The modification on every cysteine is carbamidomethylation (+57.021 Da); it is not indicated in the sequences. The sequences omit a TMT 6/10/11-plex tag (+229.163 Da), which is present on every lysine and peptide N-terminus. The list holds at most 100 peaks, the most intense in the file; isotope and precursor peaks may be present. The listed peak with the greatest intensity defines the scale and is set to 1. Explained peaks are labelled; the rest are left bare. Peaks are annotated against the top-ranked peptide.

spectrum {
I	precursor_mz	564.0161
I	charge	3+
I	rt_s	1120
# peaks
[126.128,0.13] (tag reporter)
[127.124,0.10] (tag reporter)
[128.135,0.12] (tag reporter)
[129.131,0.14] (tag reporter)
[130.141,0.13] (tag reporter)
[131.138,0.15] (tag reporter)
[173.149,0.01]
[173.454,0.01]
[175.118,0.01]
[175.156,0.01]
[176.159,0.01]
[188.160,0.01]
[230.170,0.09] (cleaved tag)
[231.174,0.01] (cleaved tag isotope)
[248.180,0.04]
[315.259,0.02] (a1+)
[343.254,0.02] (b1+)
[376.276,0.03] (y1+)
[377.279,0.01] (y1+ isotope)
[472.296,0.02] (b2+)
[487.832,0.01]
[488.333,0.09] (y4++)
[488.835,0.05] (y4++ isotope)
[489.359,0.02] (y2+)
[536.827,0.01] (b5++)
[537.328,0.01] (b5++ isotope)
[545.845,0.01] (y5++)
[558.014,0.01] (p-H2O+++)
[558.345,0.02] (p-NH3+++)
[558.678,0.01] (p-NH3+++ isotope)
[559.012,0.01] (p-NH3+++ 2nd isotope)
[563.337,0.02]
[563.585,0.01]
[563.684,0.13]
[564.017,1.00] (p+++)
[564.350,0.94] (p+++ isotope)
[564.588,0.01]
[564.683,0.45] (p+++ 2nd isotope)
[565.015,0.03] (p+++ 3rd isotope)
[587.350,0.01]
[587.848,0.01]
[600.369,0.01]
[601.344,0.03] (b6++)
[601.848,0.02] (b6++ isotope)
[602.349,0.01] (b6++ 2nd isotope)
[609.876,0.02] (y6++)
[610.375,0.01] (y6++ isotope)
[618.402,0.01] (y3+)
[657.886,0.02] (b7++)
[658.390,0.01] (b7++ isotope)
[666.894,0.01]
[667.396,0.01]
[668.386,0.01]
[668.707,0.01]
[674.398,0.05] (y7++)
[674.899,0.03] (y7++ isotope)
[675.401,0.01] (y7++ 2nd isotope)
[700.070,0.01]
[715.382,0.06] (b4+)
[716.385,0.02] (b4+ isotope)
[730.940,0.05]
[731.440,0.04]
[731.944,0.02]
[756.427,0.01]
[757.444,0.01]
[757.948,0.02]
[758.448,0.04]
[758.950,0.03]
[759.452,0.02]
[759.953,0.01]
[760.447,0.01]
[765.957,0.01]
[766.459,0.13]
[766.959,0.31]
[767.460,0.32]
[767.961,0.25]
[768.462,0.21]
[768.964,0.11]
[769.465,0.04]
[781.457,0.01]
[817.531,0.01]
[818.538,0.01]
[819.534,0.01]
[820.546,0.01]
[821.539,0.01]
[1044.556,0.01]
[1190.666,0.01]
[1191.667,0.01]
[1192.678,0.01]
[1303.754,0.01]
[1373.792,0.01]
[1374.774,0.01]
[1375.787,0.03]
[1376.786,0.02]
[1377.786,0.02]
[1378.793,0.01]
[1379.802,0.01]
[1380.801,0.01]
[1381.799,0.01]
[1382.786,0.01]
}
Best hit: IEQDKEIK, probability 0.99
Formula: C67[13C]12H135N14[15N]3O22
Theoretical neutral mass: 1689.0281 Da
Precursor mass error: -1.0 ppm
Cleavages seen: 7 of 7
Measured neutral mass: 1689.026 Da
Order not fixed by the main ion series: none

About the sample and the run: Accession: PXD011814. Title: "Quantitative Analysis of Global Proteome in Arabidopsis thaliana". Species sampled: Arabidopsis thaliana. For digestion, trypsin was used. MS2 spectra: HCD, acquired on Q Exactive.